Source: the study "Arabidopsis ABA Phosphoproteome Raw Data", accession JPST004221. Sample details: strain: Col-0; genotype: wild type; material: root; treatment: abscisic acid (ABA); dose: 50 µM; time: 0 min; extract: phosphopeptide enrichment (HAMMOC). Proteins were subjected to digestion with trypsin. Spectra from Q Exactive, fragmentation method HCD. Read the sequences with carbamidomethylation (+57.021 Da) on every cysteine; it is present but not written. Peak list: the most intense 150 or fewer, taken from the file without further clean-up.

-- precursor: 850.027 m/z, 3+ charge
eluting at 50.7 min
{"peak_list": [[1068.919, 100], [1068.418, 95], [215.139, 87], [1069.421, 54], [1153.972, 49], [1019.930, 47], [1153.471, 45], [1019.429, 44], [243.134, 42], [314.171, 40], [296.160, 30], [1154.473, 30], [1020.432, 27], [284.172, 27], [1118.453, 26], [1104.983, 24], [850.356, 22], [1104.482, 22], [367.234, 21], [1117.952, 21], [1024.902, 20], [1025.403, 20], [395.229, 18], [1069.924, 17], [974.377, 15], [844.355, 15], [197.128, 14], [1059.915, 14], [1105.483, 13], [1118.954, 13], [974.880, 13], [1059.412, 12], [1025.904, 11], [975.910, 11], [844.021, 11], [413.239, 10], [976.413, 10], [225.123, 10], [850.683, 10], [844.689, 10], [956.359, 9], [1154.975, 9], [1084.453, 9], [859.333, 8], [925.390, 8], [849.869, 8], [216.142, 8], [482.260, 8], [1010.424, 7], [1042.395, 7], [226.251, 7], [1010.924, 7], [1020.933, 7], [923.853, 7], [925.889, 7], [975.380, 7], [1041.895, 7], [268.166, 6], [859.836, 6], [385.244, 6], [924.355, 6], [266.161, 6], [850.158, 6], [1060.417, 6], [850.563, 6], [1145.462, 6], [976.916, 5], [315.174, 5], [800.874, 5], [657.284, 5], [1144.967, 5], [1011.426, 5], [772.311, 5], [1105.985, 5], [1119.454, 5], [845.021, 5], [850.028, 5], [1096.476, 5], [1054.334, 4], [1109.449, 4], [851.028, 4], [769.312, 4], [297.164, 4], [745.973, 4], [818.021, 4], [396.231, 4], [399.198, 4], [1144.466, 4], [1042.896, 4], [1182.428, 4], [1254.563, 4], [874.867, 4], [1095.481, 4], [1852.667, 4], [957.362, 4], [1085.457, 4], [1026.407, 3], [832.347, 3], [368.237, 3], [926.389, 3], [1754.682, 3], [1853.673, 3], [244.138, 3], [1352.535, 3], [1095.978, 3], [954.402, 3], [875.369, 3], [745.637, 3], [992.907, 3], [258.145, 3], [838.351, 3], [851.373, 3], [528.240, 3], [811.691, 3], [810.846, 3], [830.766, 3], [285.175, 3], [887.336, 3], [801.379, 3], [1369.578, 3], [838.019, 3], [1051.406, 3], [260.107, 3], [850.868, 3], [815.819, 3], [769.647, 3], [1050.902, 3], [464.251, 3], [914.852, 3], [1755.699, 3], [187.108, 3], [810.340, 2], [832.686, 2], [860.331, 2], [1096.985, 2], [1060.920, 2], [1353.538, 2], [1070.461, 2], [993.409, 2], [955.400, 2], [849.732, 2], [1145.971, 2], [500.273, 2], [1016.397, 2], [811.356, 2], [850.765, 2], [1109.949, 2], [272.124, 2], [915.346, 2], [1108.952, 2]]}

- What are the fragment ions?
  1068.919 → y18^2 isotope
1068.418 → y18^2
215.139 → a2
1069.421 → y18^2 2nd isotope
1153.972 → y20^2 isotope
1019.930 → y18-98^2 isotope
1153.471 → y20^2
1019.429 → y18-98^2
243.134 → b2
314.171 → b3
296.160 → b3-18
1154.473 → y20^2 2nd isotope
1020.432 → y18-98^2 2nd isotope
284.172 → y2
1118.453 → y19^2 isotope
1104.983 → y20-98^2 isotope
1104.482 → y20-98^2
1117.952 → y19^2
1024.902 → y17^2
1025.403 → y17^2 isotope
395.229 → b4-18
1069.924 → y18^2 3rd isotope
974.377 → y16^2
844.355 → precursor-18^3 isotope
1059.915 → y18-18^2 isotope
1105.483 → y20-98^2 2nd isotope
1118.954 → y19^2 2nd isotope
974.880 → y16^2 isotope
1059.412 → y18-18^2
1025.904 → y17^2 2nd isotope
975.910 → y17-98^2
844.021 → precursor-18^3
413.239 → b4
976.413 → y17-98^2 isotope
225.123 → b2-18
844.689 → precursor-18^3 2nd isotope
956.359 → y8-98
1154.975 → y20^2 3rd isotope
1084.453 → y9-98
859.333 → y14^2
925.390 → y16-98^2
216.142 → a2 isotope
482.260 → b5-18
1020.933 → y18-98^2 3rd isotope
923.853 → y15^2
925.889 → y16-98^2 isotope
975.380 → y16^2 2nd isotope
859.836 → y14^2 isotope
385.244 → a4
924.355 → y15^2 isotope
266.161 → y2-18
1060.417 → y18-18^2 2nd isotope
1145.462 → y20-18^2 2nd isotope
976.916 → y17-98^2 2nd isotope
315.174 → b3 isotope
657.284 → y5
1144.967 → y20-18^2 isotope
772.311 → y6
1105.985 → y20-98^2 3rd isotope
1119.454 → y19^2 3rd isotope
845.021 → precursor-18^3 3rd isotope
850.028 → precursor^3
1054.334 → y8
1109.449 → y19-17^2
769.312 → y20^3
297.164 → b3-18 isotope
745.973 → y19^3 isotope
396.231 → b4-18 isotope
399.198 → y3
1144.466 → y20-18^2
1182.428 → y9
1254.563 → y11-98
874.867 → y15-98^2
957.362 → y8-98 isotope
1085.457 → y9-98 isotope
1026.407 → y17^2 3rd isotope
926.389 → y16-98^2 2nd isotope
244.138 → b2 isotope
1352.535 → y11
875.369 → y15-98^2 isotope
745.637 → y19^3
258.145 → int(AVS)
528.240 → y4
810.846 → y14-98^2 isotope
285.175 → y2 isotope
887.336 → y7
1369.578 → y12-98
815.819 → y13^2
769.647 → y20^3 isotope
914.852 → y15-18^2
187.108 → int(VS)
810.340 → y14-98^2
860.331 → y14^2 2nd isotope
1060.920 → y18-18^2 3rd isotope
1353.538 → y11 isotope
1145.971 → y20-18^2 3rd isotope
500.273 → b5
1016.397 → y17-17^2
1109.949 → y19-17^2 isotope
915.346 → y15-18^2 isotope
1108.952 → y19-18^2

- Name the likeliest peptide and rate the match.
  EIAVSTTESYDAVKS[+79.9663]DDEEDHK, very strong